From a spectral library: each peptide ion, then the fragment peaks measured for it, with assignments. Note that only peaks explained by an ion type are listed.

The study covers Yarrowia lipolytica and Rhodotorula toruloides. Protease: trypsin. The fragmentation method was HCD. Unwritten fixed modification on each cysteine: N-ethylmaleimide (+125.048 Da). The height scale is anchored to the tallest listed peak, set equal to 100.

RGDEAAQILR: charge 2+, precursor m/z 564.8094
112.087 2 imm R-NH3
157.108 7 y1-H2O
158.092 6 y1-NH3
175.118 35 y1
214.129 2 b2
271.176 8 y2-NH3
300.640 3 b6++
329.156 26 b3
364.671 4 b7++
421.215 2 b8++
458.200 8 b4
529.240 3 b5
555.802 10 parent-H2O++
556.296 100 parent-NH3++
600.271 5 b6
600.376 3 y5
671.418 14 y6
711.306 3 b7-NH3
728.332 26 b7
800.460 29 y7
813.418 8 a8
824.387 4 b8-NH3
841.416 20 b8
915.482 5 y8
926.506 10 a9
954.497 28 b9
972.508 21 y9
Confidence: 99%

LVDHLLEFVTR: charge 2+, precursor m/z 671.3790
110.070 40 imm H
120.080 21 imm F
175.119 17 y1
185.164 18 a2
195.148 69 b2-H2O
507.793 30 y8++
565.306 51 y9++
578.329 17 b5
614.845 11 y10++
651.351 16 y5
764.435 52 y6
859.494 61 y7-H2O
860.495 100 y7-NH3
877.516 42 y7
1129.607 28 y9
Confidence: 99%

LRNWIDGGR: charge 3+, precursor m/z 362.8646
112.086 2 imm R-NH3
158.091 12 y1-NH3
159.091 12 imm W
173.055 2 int. DG
175.118 12 y1
215.113 5 y2-NH3
230.076 2 int. DGG
232.139 3 y2
253.165 10 b2-NH3
270.191 7 b2
272.134 5 y3-NH3
276.654 3 b4-H2O++
277.147 6 b4-NH3++
285.660 7 b4++
289.161 68 y3
356.239 4 a3
367.208 3 b3-NH3
384.234 24 b3
386.177 6 y4-H2O
387.161 8 y4-NH3
404.188 100 y4
457.230 3 int. RNW
487.251 2 y8++
517.272 6 y5
542.319 50 a4
553.288 2 b4-NH3
570.314 66 b4
655.403 3 a5
683.398 2 b5
685.341 1 y6-H2O
Confidence: 99%

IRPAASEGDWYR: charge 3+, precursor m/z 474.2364
136.074 2 imm Y
141.101 2 int. PA-CO
159.090 13 imm W
169.096 3 int. PA
173.054 3 int. GD
175.118 13 y1
189.086 7 int. SE-CO
199.070 9 int. SE-H2O
217.080 8 int. SE
240.133 3 int. PAA
253.164 18 b2-NH3
254.120 8 y3-NH3++
255.162 5 b5++
262.633 5 y3++
270.191 13 b2
289.673 7 b6-H2O++
298.678 6 b6++
302.110 2 int. DW
320.147 3 y4++
321.155 4 y2-NH3
338.181 31 y2
339.652 2 y5-H2O++
354.194 11 b7-H2O++
363.199 3 b7++
382.705 2 b8-H2O++
391.710 2 b8++
410.286 3 a4
438.281 19 b4
447.690 3 y7-H2O++
468.233 6 parent-H2O+++
481.323 18 a5
507.233 2 y3-NH3
509.318 60 b5
524.260 57 y3
568.355 7 a6
578.339 37 b6-H2O
596.350 36 b6
639.287 23 y4
654.309 2 y11++
678.297 3 y5-H2O
696.308 100 y5
725.392 15 b7
782.413 5 b8
807.339 13 y6-H2O
825.350 19 y6
879.429 2 b9-H2O
894.371 4 y7-H2O
897.440 10 b9
912.382 9 y7
Confidence: 99%